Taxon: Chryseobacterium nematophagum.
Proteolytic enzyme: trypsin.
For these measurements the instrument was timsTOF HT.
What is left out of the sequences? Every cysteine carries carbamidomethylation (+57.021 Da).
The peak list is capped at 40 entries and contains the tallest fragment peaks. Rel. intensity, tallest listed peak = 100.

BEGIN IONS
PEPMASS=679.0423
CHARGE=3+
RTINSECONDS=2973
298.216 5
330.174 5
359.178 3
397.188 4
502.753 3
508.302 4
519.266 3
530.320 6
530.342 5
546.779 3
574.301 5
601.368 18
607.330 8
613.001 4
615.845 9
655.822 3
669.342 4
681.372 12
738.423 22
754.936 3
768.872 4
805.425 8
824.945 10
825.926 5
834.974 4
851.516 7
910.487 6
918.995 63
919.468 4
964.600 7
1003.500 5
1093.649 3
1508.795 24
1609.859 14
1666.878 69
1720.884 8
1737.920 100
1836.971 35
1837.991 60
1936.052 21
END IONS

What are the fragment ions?
mz,ion
530.320,y4
601.368,y5
738.423,y6
851.516,y7
964.600,y8
1093.649,y9
615.845,y10^2
681.372,y11^2
1508.795,y12
1609.859,y13
1666.878,y14
1737.920,y15
1836.971,y16
918.995,y16^2
613.001,y16^3
1936.052,y17
298.216,b3
805.425,b8
607.330,y10-NH3^2
824.945,y14-H2O^2
1720.884,y15-NH3
910.487,y16-NH3^2

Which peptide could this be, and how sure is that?
1) VVVAGTFMHELIHAEILR (99%)